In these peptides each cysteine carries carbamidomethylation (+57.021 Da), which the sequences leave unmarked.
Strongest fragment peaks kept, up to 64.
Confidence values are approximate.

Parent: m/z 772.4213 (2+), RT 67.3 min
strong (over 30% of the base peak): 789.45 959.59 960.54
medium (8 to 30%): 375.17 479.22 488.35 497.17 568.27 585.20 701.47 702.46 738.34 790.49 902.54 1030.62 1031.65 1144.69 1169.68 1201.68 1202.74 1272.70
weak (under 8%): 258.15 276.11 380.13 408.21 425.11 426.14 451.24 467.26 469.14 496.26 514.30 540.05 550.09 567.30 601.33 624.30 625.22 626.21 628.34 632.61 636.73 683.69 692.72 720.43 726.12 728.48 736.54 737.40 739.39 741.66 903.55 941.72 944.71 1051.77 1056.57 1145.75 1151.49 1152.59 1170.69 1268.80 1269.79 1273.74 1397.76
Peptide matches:
- AAEAGNAGLSTLIVEK (confidence 99%)
Modified residues: none | Molecular formula: C66H114N18O24 | Calculated mass: 1542.8253 Da | Precursor mass error: +1.8 ppm | Intensity explained: 82% | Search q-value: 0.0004 | Protein: Dihydrolipoyl dehydrogenase (pdhD, Q600F1) | Precursor neutral mass: 1542.828 Da | Specificity: one end was not made by the enzyme
Fragment ions: 276.11 = y2 +EK | 375.17 = y3 +V | 488.35 = y4 +I | 702.46 = y6 +TL | 789.45 = y7 +S | 902.54 = y8 +L | 959.59 = y9 +G | 1030.62 = y10 +A | 1144.69 = y11 +N | 1201.68 = y12 +G | 1272.70 = y13 +A | 701.47 = y14++ +E | 514.30 = b6 | 585.20 = b7 +A | 1056.57 = b12 | 1169.68 = b13 +I | 1268.80 = b14 +V | 1397.76 = b15 +E | 258.15 = y2-H2O | 496.26 = b6-H2O | 497.17 = b6-NH3 | 567.30 = b7-H2O | 568.27 = b7-NH3 | 624.30 = b8-H2O | 625.22 = b8-NH3 | 737.40 = b9-H2O | 738.34 = b9-NH3 | 1152.59 = b13-NH3 | 626.21 = b8-NH3 isotope | 739.39 = b9-NH3 isotope | 790.49 = y7 isotope | 903.55 = y8 isotope | 960.54 = y9 isotope | 1031.65 = y10 isotope | 1145.75 = y11 isotope | 1170.69 = b13 isotope | 1202.74 = y12 isotope | 1273.74 = y13 isotope

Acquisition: The study covers Mesomycoplasma hyopneumoniae 232 and Mycoplasma feriruminatoris. Sample details: strain: 232; material: cells; medium: Hayflick medium without glucose with 0.5% sodium pyruvate; time: 48 h growth. The enzyme used for digestion was trypsin. Mass spectrometer: LTQ Orbitrap Velos. Fragmentation method: CID. The fragment scans are low resolution (about ±0.5 m/z).